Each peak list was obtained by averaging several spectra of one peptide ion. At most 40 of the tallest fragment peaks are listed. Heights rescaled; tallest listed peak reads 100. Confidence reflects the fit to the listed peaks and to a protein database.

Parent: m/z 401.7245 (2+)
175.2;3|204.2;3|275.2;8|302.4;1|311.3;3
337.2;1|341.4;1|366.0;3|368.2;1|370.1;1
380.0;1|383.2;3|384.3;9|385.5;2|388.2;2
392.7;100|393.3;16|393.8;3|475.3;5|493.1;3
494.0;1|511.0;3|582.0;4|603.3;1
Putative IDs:
1) QAQSLAGK (confidence 0.99)
PTMs: none
Molecular formula: C33H59N11O12
Protein match: Glucans biosynthesis protein G (mdoG, P33136)
Location: 31-38
Peak assignments: 392.7: precursor-H2O^2; 275.2: y3; 475.3: y5; 204.2: y2; 311.3: b3-NH3

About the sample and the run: Material from Escherichia coli was analysed. Fragmentation mode: CID. Fragment masses are of low resolution, good to about 0.5 m/z.